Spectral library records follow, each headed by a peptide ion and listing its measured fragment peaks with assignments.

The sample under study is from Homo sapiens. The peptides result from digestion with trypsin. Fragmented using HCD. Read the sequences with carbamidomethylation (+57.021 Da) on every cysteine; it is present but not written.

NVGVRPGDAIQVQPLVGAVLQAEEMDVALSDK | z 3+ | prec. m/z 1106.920
228.135, 25 (int QV) / 242.150, 10 (int IQ) / 310.212, 19 (int PLV) / 339.204, 12 (int QPL) /
349.172, 37 (y3) / 356.194, 9 (int QVQ) / 367.233, 11 (int PLVG) / 410.277, 9 /
438.273, 23 (int VQPL) / 462.257, 21 (y4) / 526.312, 13 (b5) / 533.294, 37 (y5) /
537.343, 14 (int PLVGAV) / 554.299, 19 (b11++) / 603.833, 12 (b12++) / 632.363, 19 (y6) /
667.863, 10 (b13++) / 747.393, 15 (y7) / 795.410, 17 (b8) / 866.449, 13 (b9) /
878.427, 21 (y8) / 886.497, 10 (b18++) / 894.482, 16 / 979.535, 32 (b10) /
1007.472, 18 (y9) / 1121.612, 11 / 1136.516, 33 (y10) / 1178.663, 12 (a12) /
1206.662, 37 (b12) / 1207.553, 47 (y11) / 1306.725, 13 (a13) / 1318.589, 19 (y12-NH3) /
1334.719, 100 (b13) / 1336.685, 31 / 1337.633, 10 / 1448.694, 44 (y13) /
1547.765, 15 (y14) / 1643.930, 12 (b16) / 1675.822, 27 (y16) / 1985.052, 12
Probability correct: 99%

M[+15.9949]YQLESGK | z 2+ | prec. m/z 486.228
120.081, 6 / 129.102, 32 (y1-H2O) / 130.086, 12 (y1-NH3) / 136.076, 23 (imm(Y)) /
147.112, 18 (y1) / 175.118, 5 / 186.123, 5 (y2-H2O) / 197.128, 22 /
204.134, 20 (y2) / 214.154, 6 / 219.113, 36 / 225.123, 4 /
247.107, 5 (b2-CH4SO) / 255.019, 11 / 263.102, 5 / 283.111, 64 (a2) /
291.166, 57 (y3) / 310.176, 15 / 311.105, 16 (b2) / 330.107, 12 /
375.166, 16 (b3-CH4SO) / 402.197, 22 (y4-H2O) / 417.702, 24 / 420.208, 32 (y4) /
439.166, 21 (b3) / 445.715, 17 / 454.229, 100 (precursor-CH4SO++) / 455.966, 6 /
477.218, 5 (precursor-H2O++) / 477.724, 13 / 496.993, 26 / 533.293, 65 (y5) /
602.297, 5 / 643.341, 21 (y6-H2O) / 644.324, 45 (y6-NH3) / 645.319, 14 /
661.349, 43 (y6) / 731.325, 11 / 824.409, 28 (y7) / 834.399, 47
Probability correct: 99%

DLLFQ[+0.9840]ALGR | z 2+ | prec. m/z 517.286
120.080, 78 (imm(F)) / 129.102, 24 / 130.086, 8 / 136.075, 18 /
147.112, 11 / 158.092, 9 (y1-NH3) / 173.092, 9 / 173.128, 12 /
175.118, 33 (y1) / 187.143, 12 / 199.179, 8 / 201.123, 90 (a2) /
204.133, 8 / 215.138, 18 / 219.149, 10 / 229.117, 51 (b2) /
230.112, 24 / 232.139, 8 (y2) / 233.164, 19 (int LF-CO) / 235.107, 8 /
243.133, 13 / 247.140, 14 / 249.097, 10 / 261.158, 8 (int LF) /
285.133, 11 / 288.202, 8 / 315.164, 8 / 342.204, 11 (b3) /
360.224, 8 / 371.133, 9 / 416.258, 31 (y4) / 545.302, 44 (y5) /
602.361, 19 / 676.417, 11 / 692.369, 100 (y6) / 749.425, 25 /
789.496, 18 / 805.452, 42 (y7) / 886.487, 11 / 887.489, 12
Probability correct: 99%